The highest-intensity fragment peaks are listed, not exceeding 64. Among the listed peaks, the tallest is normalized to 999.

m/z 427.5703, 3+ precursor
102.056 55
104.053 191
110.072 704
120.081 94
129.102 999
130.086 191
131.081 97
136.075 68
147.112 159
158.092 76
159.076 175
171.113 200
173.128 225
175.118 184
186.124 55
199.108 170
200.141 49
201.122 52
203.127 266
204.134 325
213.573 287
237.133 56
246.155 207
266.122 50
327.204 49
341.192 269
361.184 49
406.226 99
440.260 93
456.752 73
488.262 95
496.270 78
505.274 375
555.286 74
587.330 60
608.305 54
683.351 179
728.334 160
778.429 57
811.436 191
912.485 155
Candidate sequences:
#1 ASIPTKQDVHGK - very high, 99%
Mods: none; Theoretical neutral mass: 1279.6884 Da; Precursor mass error: +0.5 ppm; Bond coverage: 10 of 11; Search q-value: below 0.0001; Residues whose order the peaks leave open: A1-S2
Assigned peaks:
  110.07 imm. H
  129.10 y1-H2O
  130.09 y1-NH3
  131.08 a2
  147.11 y1
  159.08 b2
  171.11 internal PT-CO
  173.13 internal SI-CO
  186.12 y2-H2O
  199.11 internal PT
  201.12 internal SI
  204.13 y2
  237.13 internal VH
  327.20 internal PTK
  341.19 y3
  406.23 y7 2+
  440.26 y4
  456.75 y8 2+
  496.27 y9-H2O 2+
  505.27 y9 2+
  555.29 y5
  683.35 y6
  811.44 y7
  912.49 y8

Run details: The specimen is from Dreissena polymorpha. The proteins underwent trypsin digestion. MS instrument: Q Exactive.